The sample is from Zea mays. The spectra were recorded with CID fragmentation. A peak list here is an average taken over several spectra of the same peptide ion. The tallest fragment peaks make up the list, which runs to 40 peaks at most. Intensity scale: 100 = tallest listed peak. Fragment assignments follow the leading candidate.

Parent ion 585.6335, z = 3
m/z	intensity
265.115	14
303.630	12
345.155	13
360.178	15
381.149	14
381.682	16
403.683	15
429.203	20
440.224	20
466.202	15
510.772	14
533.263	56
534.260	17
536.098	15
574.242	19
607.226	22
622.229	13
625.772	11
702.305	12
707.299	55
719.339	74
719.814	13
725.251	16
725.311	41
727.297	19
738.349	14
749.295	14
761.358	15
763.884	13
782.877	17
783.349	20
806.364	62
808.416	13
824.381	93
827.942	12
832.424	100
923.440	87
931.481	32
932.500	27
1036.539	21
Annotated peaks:
mz,ion
303.630,b7-H2O++
360.178,y5++
403.683,b9-H2O++
429.203,internal LWE
466.202,b5
533.263,y4
534.260,y4 13C
702.305,y5-NH3
707.299,b8-H2O
719.339,y5
725.311,b8
806.364,b9-H2O
824.381,b9
832.424,y6
923.440,b10
931.481,y7
932.500,y7 13C
1036.539,b11
Shortlist:
1. GGVHDGTTVVLWEWAK - 90%
Elemental formula: C81H119N21O23; Calculated monoisotopic mass: 1753.8788 Da; Share of listed intensity explained: 69%; Cleavages seen: 6 of 15